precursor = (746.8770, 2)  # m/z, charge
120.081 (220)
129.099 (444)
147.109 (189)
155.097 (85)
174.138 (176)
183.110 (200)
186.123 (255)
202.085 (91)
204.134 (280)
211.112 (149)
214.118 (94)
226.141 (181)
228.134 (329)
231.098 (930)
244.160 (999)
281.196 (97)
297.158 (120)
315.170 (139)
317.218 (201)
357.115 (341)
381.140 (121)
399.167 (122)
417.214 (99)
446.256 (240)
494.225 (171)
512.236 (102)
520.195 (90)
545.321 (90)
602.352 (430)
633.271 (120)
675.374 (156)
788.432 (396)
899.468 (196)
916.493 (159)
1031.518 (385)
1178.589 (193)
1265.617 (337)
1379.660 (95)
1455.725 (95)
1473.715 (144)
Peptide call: INSFDQWGVELGK (prob. 99%)
Chemical formula: C68H101N17O21
Calculated monoisotopic mass: 1491.7358 Da
Explained intensity: 40%
Bonds covered: 9 of 12
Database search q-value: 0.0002
Measured neutral mass: 1491.739 Da
Specificity: one end was not made by the enzyme
Matched peaks: immonium F at 120.081, y2-H2O at 186.123, y2 at 204.134, b2 at 228.134, b3-H2O at 297.158, b3 at 315.170, y3 at 317.218, y6 at 602.352, y7 at 788.432, y8-NH3 at 899.468, y8 at 916.493, y9 at 1031.518, y10 at 1178.589, y11 at 1265.617, y12 at 1379.660

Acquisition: Digestion protease: trypsin.